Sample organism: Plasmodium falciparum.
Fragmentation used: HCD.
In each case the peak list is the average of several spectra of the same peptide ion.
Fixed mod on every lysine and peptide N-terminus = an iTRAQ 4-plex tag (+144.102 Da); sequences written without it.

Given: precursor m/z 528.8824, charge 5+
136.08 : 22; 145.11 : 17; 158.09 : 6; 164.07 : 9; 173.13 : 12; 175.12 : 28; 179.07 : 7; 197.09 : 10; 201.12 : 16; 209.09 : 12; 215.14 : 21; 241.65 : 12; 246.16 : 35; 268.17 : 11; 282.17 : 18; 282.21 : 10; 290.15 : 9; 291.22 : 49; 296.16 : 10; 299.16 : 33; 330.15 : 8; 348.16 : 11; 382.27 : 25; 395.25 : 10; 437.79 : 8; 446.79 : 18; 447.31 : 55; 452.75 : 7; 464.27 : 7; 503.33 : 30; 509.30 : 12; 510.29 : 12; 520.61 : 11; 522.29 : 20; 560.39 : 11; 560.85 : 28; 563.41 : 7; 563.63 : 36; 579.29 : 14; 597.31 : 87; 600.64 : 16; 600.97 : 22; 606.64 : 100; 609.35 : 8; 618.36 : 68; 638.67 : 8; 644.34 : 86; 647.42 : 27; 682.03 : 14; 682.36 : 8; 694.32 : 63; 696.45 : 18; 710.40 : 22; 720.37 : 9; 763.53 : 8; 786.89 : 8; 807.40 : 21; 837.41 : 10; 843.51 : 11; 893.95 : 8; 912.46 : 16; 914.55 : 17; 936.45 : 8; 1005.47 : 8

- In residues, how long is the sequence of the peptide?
  19 residues long.

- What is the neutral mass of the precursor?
  The calculation (m/z − 1.00728) × 5 returns 2639.376 Da.

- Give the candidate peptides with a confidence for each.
  HLSDIIEEREQELQKEEAR
How sure: 0.99

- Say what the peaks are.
  145.11 -> intact tag; 158.09 -> y1-NH3; 173.13 -> int. LS-CO; 175.12 -> y1; 201.12 -> int. LS; 241.65 -> b3^2; 246.16 -> y2; 282.17 -> b1; 290.15 -> b4-H2O^2; 299.16 -> b4^2; 395.25 -> b2; 452.75 -> y6^2; 509.30 -> y7^2; 520.61 -> y11^3; 563.63 -> y12^3; 597.31 -> b4; 606.64 -> y13^3; 644.34 -> y14^3; 682.03 -> y15^3; 682.36 -> y15^3+i; 710.40 -> b5; 720.37 -> y16^3

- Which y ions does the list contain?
  y1, y2, y6, y7, y11, y12, y13, y14, y15 and y16.

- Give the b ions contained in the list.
  b1, b2, b3, b4 and b5.